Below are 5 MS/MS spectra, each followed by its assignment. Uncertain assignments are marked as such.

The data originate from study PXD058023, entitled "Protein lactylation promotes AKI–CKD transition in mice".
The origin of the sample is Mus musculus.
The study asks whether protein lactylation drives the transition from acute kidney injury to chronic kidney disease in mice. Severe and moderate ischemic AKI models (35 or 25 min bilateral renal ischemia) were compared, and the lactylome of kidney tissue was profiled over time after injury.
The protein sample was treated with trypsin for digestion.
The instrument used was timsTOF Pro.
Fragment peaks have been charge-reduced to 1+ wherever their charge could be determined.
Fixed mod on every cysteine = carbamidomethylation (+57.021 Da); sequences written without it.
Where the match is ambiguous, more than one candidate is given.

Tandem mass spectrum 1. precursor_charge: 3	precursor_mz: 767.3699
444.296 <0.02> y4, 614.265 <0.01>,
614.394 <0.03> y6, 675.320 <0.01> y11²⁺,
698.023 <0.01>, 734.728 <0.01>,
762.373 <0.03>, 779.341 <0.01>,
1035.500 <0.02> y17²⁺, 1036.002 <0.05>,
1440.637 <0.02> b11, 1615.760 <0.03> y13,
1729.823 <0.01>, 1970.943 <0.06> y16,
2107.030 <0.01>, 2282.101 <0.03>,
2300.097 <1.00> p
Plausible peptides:
1. TEVNQIHEDCK[+86.0368]DMGLLVGR (35%)
2. other (65%)

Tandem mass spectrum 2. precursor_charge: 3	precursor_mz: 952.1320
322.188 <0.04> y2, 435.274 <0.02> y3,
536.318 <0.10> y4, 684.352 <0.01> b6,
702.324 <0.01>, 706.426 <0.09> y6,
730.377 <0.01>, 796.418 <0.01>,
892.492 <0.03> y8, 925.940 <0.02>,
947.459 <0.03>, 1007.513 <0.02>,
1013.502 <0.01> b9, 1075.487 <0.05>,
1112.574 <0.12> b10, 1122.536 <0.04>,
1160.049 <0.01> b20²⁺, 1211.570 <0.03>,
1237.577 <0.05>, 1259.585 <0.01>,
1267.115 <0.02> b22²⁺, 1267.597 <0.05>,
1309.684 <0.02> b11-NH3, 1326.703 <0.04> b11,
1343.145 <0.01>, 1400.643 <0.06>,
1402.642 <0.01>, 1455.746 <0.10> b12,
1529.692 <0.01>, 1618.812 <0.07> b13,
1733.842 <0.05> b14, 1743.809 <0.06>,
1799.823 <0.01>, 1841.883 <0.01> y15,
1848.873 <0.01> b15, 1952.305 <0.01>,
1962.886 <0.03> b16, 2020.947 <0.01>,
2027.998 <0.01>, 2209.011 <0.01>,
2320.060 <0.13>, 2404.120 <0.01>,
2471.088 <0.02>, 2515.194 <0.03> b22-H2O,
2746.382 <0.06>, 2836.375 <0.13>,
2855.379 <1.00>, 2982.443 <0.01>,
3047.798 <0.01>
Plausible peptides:
1. FAHTNIESLVK[+86.0368]EYDDNGEGITIFR (90%)
Modified residues: hydroxyisobutyrylation on K11
Calculated mass: 2853.3821 Da
Backbone bonds with an ion: 13 of 23
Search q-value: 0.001
Taxon: Mus musculus

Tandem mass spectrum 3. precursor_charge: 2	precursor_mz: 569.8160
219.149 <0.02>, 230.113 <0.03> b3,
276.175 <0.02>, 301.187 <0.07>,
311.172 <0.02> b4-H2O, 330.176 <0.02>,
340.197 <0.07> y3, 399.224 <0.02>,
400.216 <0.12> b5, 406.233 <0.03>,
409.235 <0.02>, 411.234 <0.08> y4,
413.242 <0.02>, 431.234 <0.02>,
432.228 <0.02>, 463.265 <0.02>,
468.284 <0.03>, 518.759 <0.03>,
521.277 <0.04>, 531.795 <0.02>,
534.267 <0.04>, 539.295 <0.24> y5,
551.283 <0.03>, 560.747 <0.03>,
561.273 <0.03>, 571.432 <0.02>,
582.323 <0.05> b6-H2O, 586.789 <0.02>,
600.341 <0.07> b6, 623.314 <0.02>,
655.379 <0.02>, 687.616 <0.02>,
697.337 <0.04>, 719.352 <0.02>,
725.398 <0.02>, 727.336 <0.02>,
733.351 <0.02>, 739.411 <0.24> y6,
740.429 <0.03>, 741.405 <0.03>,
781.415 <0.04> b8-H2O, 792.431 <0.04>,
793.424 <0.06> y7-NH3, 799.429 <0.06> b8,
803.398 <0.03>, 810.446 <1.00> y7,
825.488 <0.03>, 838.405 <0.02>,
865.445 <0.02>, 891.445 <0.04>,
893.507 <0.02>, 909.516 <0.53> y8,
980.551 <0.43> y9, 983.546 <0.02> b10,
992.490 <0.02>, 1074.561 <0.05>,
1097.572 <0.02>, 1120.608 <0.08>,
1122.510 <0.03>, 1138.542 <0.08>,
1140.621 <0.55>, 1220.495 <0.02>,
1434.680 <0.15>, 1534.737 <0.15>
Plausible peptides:
1. SAAVAK[+72.0211]QALAH (90%)
Modified residues: lactylation on K6
Calculated mass: 1137.6142 Da
Backbone bonds with an ion: 8 of 10
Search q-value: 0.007
Taxon: Mus musculus

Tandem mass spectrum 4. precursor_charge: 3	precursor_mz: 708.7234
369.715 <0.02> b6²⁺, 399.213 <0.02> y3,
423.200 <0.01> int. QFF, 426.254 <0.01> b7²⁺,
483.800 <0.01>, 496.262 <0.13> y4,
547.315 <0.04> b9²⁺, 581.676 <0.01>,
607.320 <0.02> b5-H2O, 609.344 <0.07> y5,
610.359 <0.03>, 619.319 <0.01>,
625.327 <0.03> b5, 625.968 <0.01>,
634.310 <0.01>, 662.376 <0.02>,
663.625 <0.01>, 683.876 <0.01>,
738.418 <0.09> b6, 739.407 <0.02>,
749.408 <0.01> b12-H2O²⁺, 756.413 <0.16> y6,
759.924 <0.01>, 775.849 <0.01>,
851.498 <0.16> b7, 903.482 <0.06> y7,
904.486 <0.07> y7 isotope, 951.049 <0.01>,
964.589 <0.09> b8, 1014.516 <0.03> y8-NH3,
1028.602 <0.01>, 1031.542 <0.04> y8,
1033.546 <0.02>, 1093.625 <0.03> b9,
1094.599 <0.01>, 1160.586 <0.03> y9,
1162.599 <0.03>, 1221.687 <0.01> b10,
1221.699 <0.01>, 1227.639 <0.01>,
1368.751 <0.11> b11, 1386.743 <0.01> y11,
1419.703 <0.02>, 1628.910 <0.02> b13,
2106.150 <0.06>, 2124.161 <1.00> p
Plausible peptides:
1. HSK[+86.0368]SVLLLEQFFLPHSR (75%)
2. other (25%)

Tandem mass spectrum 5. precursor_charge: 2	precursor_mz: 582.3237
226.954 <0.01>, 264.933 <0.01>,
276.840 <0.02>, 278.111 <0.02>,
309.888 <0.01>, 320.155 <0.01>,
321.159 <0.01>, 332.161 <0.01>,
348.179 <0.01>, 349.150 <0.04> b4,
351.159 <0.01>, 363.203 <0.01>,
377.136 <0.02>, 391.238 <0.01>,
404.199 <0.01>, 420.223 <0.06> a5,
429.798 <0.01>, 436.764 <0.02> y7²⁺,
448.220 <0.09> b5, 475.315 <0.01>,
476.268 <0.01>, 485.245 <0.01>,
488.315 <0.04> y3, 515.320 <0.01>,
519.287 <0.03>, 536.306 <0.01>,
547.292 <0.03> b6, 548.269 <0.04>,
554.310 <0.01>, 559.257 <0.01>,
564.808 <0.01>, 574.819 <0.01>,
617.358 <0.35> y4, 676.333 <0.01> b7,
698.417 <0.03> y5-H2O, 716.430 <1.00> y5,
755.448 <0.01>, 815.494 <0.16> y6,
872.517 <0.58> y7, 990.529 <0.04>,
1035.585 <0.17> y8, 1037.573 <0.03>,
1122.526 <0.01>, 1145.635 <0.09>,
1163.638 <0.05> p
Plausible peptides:
1. GAYGVVEK[+86.0368]VR (90%)
Modified residues: hydroxyisobutyrylation on K8
Calculated mass: 1162.6346 Da
Backbone bonds with an ion: 6 of 9
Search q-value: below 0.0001
Taxon: Mus musculus